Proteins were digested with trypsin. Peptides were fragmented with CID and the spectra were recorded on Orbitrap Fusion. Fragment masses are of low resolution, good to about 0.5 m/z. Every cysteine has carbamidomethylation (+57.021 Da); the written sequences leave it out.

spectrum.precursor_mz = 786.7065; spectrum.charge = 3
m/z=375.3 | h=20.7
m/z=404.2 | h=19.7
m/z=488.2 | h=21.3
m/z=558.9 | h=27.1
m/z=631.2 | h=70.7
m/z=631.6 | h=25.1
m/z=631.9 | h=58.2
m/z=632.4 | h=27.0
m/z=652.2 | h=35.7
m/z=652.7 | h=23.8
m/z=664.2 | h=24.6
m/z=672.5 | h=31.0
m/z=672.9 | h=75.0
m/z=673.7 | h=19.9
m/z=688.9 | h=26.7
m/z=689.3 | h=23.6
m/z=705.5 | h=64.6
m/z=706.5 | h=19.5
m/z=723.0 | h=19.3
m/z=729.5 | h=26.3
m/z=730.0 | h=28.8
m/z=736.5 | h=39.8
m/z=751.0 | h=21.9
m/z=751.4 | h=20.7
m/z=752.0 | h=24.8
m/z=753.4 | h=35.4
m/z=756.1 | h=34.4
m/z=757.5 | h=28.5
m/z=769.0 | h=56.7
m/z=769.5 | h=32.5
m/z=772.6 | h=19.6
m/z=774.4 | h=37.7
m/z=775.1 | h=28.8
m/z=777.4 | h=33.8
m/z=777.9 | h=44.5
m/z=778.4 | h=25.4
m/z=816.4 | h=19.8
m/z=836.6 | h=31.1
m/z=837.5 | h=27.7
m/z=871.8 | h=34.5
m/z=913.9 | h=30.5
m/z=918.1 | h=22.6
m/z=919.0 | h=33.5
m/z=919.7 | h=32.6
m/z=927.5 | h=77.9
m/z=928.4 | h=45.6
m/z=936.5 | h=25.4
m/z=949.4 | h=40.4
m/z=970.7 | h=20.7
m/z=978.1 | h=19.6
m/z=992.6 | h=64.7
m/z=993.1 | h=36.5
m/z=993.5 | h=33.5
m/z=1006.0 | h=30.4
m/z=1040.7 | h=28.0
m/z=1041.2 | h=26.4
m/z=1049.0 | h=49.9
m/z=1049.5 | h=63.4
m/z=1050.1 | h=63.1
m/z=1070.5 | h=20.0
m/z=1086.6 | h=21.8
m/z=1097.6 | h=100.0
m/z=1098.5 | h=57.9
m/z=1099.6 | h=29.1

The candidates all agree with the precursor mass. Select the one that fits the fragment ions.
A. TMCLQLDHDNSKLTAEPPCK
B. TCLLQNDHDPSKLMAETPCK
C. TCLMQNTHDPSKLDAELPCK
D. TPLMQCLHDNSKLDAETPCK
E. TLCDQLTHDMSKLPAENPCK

Candidate B, TCLLQNDHDPSKLMAETPCK. Number of matched b and y ions: 3 for A, 16 for B, 5 for C, 8 for D and 7 for E.

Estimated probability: 99%
Annotation:
b3	375.3
y3	404.2
b4 or y4-NH3	488.2
y11^2	631.2
b17^3	652.7
y12^2	688.9
y6 or b12^2	705.5
y13^2	757.5
y7	836.6
y15^2	871.8
b16^2	927.5
y8	949.4
b17^2	978.1
y17^2	992.6
y18^2	1049.5
b9	1097.6
b9 isotope	1098.5